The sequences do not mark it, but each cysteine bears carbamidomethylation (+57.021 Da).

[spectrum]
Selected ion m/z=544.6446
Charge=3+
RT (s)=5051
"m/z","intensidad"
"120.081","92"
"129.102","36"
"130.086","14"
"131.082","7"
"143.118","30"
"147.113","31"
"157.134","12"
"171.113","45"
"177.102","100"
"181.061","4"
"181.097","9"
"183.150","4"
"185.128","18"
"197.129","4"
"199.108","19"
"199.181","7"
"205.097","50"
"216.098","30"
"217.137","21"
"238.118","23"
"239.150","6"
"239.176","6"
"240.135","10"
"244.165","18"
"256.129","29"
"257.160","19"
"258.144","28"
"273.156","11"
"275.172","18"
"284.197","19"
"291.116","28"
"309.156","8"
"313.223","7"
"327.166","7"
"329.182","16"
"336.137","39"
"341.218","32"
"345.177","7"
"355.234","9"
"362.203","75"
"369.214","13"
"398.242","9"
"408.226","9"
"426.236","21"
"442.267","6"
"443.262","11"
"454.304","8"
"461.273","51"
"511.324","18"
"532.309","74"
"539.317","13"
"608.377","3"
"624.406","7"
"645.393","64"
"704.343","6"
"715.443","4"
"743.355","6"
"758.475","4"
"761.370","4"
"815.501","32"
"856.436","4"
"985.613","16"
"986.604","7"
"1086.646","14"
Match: GFMLPTGLGILAVSQK
Conf.: 99%
Could also be: none close
Mods: none
Calculated monoisotopic mass: 1630.9116 Da
Precursor error: +0.2 ppm
Explained intensity: 83%
Backbone bonds with an ion: 13 of 15
Order not fixed by the main ion series: G1-F2, L4-P5
Assignments: 120.081 immonium F | 129.102 y1-H2O | 130.086 y1-NH3 | 143.118 int(GL-CO) | 147.113 y1 | 157.134 int(LA-CO) | 171.113 int(GL) | 177.102 a2 | 181.097 int(PT-H2O) | 185.128 int(LA) | 199.108 int(PT) | 205.097 b2 | 216.098 int(SQ) | 238.118 int(PTG-H2O) | 256.129 int(PTG) | 257.160 y2-H2O | 258.144 y2-NH3 | 275.172 y2 | 284.197 int(LGI) | 329.182 int(TGLG) | 336.137 b3 | 341.218 int(GLGI) | 345.177 y3-NH3 | 355.234 int(GILA) | 362.203 y3 | 369.214 int(LPTG) | 426.236 int(PTGLG) | 443.262 y4-H2O | 461.273 y4 | 532.309 y5 | 539.317 int(PTGLGI) | 645.393 y6 | 704.343 b7 | 758.475 y7 | 815.501 y8 | 856.436 b9-H2O | 985.613 y10 | 1086.646 y11

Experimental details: Origin (species): Hyphomicrobium sp. MC8b. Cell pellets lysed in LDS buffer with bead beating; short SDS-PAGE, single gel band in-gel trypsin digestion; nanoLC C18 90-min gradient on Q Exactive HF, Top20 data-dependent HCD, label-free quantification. The sample: strain: MC8b; material: cells; medium: mineral minimal medium; time: exponential phase; genome: PRJEB40967. The protease used was trypsin. What were the spectra measured on? Q Exactive HF.